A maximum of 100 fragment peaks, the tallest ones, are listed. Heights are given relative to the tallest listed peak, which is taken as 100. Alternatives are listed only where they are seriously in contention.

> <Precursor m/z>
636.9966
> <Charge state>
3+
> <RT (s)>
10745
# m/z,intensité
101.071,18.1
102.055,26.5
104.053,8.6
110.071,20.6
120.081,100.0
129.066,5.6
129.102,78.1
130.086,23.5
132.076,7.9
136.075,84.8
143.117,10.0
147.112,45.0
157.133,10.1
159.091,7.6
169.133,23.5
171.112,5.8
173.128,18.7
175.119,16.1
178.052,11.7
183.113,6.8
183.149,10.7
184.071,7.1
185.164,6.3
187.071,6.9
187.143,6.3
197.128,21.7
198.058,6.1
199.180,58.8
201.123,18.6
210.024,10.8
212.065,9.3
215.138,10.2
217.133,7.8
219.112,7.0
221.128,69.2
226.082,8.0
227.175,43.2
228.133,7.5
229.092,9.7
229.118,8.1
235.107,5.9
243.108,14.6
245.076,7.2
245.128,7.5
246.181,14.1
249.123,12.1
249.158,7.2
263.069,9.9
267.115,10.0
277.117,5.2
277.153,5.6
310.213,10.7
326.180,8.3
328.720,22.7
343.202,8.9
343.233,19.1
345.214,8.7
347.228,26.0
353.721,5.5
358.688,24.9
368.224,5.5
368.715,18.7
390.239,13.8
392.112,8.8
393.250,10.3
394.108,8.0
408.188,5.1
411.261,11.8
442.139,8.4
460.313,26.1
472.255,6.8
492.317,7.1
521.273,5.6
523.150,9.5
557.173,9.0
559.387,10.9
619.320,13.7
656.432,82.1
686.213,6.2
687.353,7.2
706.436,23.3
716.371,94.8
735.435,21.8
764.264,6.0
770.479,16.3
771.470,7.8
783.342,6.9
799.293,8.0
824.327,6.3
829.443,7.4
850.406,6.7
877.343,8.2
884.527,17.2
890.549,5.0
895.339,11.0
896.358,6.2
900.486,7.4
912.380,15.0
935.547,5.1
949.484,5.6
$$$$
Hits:
1. ILYMM[Oxidation]DEINNPVLTVK	favoured
2. ILYM[Oxidation]MDEINNPVLTVK	outside chance
The peaks do not settle the modification site.
Interpreted peaks (top candidate):
136.075	imm. Y
656.432	y6
129.102	y1-H2O
199.180	a2
147.112	y1
227.175	b2
102.055	imm. E
460.313	y4
347.228	y3
130.086	y1-NH3
328.720	y6^2+
884.527	y8
770.479	y7
912.380	b7
246.181	y2
390.239	b3
411.261	int. PVLT
310.213	int. PVL
523.150	int. MM[Oxidation]DE
557.173	int. YMM[Oxidation]D
392.112	int. M[Oxidation]DE
104.053	imm. M
394.108	int. MM[Oxidation]D
783.342	b6
521.273	b4
Apparently also in the isolation window: LSYC[Carbamidomethyl]GGGEALAIPFEPAR/3 at m/z 636.65, with y1 175.119, b2 201.123, y5 619.320, y6 716.371, b8 824.327, y8 900.486

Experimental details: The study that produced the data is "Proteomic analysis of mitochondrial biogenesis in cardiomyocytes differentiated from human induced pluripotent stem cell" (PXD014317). Species listed for the study: Homo sapiens and Mus musculus. The sample: material: heart; time: adult (90 days); extract: mitochondria-enriched protein extract. The peptides result from digestion with trypsin. Instrument | Q Exactive.